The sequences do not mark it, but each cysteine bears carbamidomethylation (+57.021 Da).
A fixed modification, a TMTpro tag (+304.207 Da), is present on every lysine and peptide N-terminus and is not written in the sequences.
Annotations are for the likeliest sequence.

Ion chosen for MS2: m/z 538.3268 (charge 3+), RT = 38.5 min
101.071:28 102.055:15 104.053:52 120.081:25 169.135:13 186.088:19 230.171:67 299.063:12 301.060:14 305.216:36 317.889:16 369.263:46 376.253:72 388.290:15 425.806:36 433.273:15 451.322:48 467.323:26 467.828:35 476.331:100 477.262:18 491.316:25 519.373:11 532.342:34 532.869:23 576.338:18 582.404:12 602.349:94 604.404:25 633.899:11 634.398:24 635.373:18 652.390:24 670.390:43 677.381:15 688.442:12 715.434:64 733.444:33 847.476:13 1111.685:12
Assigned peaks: [(102.055, "imm. E"), (305.216, "intact tag"), (491.316, "b2"), (602.349, "y11-H2O^2"), (604.404, "b3"), (652.390, "y6-H2O"), (670.390, "y6"), (715.434, "b4-H2O"), (733.444, "b4")]
Interpretation: SVIEPLPVTPTR
Match confidence: 0.90
Close rivals: nothing close
Molecular formula: C67[13C]7H126N16[15N]2O21 | Calculated mass: 1611.9520 Da | Matched intensity: 29% | Bond coverage: 4 of 11 | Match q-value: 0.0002 | Protein: Serine/threonine-protein kinase PAK 1 (Pak1, O88643) | Location: 204-215 | Species: Mus musculus | Precursor neutral mass: 1611.959 Da

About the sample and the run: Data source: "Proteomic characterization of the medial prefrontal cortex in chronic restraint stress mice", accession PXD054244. Taxon: Mus musculus. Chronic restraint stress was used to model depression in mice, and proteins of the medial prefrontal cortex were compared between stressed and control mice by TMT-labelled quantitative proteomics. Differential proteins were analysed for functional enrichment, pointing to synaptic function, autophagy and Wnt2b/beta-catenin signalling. The sample: material: medial prefrontal cortex. Digestion enzyme: trypsin. Which instrument? Orbitrap Fusion Lumos.